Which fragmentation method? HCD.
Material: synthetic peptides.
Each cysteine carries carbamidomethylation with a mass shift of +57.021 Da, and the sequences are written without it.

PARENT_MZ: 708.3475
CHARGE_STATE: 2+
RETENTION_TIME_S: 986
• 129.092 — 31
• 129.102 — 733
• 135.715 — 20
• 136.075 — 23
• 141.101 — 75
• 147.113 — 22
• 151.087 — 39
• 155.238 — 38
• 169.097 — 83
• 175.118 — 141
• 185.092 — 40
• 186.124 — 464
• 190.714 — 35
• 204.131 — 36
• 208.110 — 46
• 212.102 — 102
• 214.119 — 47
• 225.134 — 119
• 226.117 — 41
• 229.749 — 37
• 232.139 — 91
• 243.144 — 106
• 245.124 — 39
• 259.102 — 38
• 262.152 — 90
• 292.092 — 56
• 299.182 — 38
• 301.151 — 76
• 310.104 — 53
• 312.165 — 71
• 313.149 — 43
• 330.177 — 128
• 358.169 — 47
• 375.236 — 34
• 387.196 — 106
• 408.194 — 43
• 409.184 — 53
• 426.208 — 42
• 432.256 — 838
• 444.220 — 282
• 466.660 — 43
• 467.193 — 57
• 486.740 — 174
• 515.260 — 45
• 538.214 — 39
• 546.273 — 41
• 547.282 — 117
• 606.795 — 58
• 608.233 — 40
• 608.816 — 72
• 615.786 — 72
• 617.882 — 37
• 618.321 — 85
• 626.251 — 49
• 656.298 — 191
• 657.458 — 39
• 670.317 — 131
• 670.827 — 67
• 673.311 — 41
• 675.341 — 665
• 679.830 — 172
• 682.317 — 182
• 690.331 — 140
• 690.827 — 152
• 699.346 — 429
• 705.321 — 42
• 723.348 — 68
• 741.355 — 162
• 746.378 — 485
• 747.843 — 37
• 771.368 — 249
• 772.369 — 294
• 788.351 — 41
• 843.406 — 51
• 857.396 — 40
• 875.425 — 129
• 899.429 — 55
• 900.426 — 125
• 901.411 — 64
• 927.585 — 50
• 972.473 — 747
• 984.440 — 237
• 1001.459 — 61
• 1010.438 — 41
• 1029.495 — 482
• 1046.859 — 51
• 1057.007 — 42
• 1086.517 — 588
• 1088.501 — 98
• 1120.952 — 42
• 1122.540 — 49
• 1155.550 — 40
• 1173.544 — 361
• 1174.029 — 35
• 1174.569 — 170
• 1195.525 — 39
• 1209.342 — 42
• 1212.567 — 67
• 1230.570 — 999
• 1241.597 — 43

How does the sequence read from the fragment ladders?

From precursor m/z 708.3475 and charge 2+, the neutral mass comes to 1414.680 Da.

y ions read from the C-terminal end; the starting point is water plus a proton (19.018):
y1 175.118: +156.100 = R
y2 262.152: +87.034 = S
y3 375.236: +113.084 = L/I
y4 432.256: +57.020 = G
y5 547.282: +115.026 = D
y6 618.321: +71.039 = A
y7 675.341: +57.020 = G
y8 746.378: +71.037 = A
y9 875.425: +129.047 = E
y10 972.473: +97.048 = P
y11 1029.495: +57.022 = G
y12 1086.517: +57.022 = G
y13 1173.544: +87.027 = S
y14 1230.570: +57.026 = G
From the last y ion to the intact peptide (MH+): 185.12 = a gap that may be G + K (this step gives no order)

b fragments, read from the N-terminus, starting with one proton (1.007):
b2 186.124: +185.117 = a gap that may be G + K (this step gives no order)
b3 243.144: +57.020 = G
b4 330.177: +87.033 = S
b5 387.196: +57.019 = G
b6 444.220: +57.024 = G
b8 670.317: +226.097 = a gap that may be E + P (this step gives no order)
b9 741.355: +71.038 = A
b(n) 984.440: +243.085 = a gap that may be D + Q, or E + N, or G + W (this step gives no order)

Together the steps give [gap 185.117]GSGGPEAGADGLSR, with each open stretch written as its mass. L is written for L/I.

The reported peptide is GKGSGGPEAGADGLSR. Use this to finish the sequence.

185.117 Da is GK, whose residues add up to 185.116.
Calculated mass 1414.680 Da; observed 1414.680 Da.

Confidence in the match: 0.99
Fragment ions: y1 at 175.12; y2 at 262.15; y3 at 375.24; y4 at 432.26; y5 at 547.28; y6 at 618.32; y7 at 675.34; y8 at 746.38; y9 at 875.43; y10 at 972.47; y10^2 at 486.74; y11 at 1029.50; y12 at 1086.52; y13 at 1173.54; y14 at 1230.57; y14^2 at 615.79; y15^2 at 679.83; b2 at 186.12; b3 at 243.14; b4 at 330.18; b5 at 387.20; b6 at 444.22; b8 at 670.32; b9 at 741.36; b12 at 984.44; y2-NH3 at 245.12; y13-H2O at 1155.55; y14-H2O at 1212.57; y15-H2O^2 at 670.83; b2-NH3 at 169.10; b3-H2O at 225.13; b3-NH3 at 226.12; b4-H2O at 312.17; b4-NH3 at 313.15; b6-H2O at 426.21; b9-H2O at 723.35; parent-H2O^2 at 699.35; internal GGP at 212.10; internal GSGG at 259.10